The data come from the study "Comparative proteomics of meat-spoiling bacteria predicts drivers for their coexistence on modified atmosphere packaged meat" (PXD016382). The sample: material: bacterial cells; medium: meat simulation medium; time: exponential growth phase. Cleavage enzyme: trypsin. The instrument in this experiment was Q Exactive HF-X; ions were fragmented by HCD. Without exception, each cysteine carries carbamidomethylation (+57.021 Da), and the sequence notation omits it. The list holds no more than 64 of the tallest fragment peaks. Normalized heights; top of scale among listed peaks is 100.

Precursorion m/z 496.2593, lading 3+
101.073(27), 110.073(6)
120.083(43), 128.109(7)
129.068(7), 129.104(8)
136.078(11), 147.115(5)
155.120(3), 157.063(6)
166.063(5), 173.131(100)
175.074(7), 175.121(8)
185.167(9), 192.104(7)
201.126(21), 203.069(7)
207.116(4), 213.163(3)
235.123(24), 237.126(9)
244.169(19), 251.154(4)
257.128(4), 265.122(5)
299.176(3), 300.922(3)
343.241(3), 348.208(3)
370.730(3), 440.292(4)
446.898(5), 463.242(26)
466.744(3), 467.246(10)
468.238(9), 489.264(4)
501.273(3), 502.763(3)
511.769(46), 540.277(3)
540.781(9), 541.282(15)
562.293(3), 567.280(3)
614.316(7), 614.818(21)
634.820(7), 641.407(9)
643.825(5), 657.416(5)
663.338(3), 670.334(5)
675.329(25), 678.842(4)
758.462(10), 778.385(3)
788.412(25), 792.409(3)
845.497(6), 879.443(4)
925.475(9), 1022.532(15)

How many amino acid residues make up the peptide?
Its length is 12 residues.

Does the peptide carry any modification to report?
No, nothing to report.

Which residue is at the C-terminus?
Arginine (R)

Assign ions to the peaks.
m/z 101.073: Q immonium
m/z 110.073: H immonium
m/z 136.078: Y immonium
m/z 173.131: a2
m/z 175.121: y1
m/z 201.126: b2
m/z 235.123: PH internal
m/z 237.126: YT-CO internal
m/z 251.154: HL internal
m/z 265.122: YT internal
m/z 348.208: PHL internal
m/z 463.242: y7²⁺
m/z 489.264: y3
m/z 502.763: y8-H2O²⁺
m/z 511.769: y8²⁺
m/z 562.293: b5
m/z 634.820: y10-H2O²⁺
m/z 643.825: y10²⁺
m/z 675.329: y5
m/z 788.412: y6
m/z 925.475: y7
m/z 1022.532: y8

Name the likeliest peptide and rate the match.
TVYTPHLGEWQR - 0.99